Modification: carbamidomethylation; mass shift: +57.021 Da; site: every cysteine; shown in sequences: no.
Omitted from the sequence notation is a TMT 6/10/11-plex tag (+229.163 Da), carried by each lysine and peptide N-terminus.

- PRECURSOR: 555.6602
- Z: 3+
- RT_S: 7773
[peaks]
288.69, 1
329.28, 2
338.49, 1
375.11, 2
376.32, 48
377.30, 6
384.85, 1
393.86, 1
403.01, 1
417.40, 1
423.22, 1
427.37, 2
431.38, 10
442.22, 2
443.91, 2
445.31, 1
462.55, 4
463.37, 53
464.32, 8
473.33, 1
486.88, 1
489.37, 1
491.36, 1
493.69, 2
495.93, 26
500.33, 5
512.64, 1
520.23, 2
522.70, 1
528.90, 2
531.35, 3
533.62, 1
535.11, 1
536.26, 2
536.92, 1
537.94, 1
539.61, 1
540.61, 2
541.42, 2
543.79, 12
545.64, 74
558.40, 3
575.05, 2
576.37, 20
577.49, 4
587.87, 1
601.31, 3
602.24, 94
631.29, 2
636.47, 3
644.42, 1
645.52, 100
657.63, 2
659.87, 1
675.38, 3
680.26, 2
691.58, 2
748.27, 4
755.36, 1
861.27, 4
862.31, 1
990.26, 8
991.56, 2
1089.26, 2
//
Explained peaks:
376.32 → y1
377.30 → y1 iso1
431.38 → b6++
463.37 → y2
464.32 → y2 iso1
495.93 → b7++
545.64 → b8++
558.40 → y3-H2O
576.37 → y3
577.49 → y3 iso1
602.24 → b9++
636.47 → b10-H2O++
645.52 → b10++
675.38 → y4
748.27 → b5
861.27 → b6
862.31 → b6 iso1
990.26 → b7
Potential peptides:
  CTSLGIEVLSK	almost certain, 99%
Mods: only the fixed ones
Monoisotopic mass: 1663.9584 Da
Mass error: +0.2 ppm
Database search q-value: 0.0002
Source protein: Glutathione hydrolase 7 (GGT7, Q9UJ14)
Location: 149-159
Taxon: Homo sapiens

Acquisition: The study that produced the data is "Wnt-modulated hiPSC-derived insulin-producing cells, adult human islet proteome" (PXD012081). Sample source (organism): Homo sapiens. Experimental condition: run type: fraction series; material: hiPSC-derived pancreatic endocrine cells and adult pancreatic islets (mixed in TMT pool); extract: basic pH reversed-phase peptide fraction. The peptides come from proteins digested with trypsin. Instrument: Orbitrap Fusion; fragmentation: CID. MS2 resolution: low (0.5 m/z tolerance).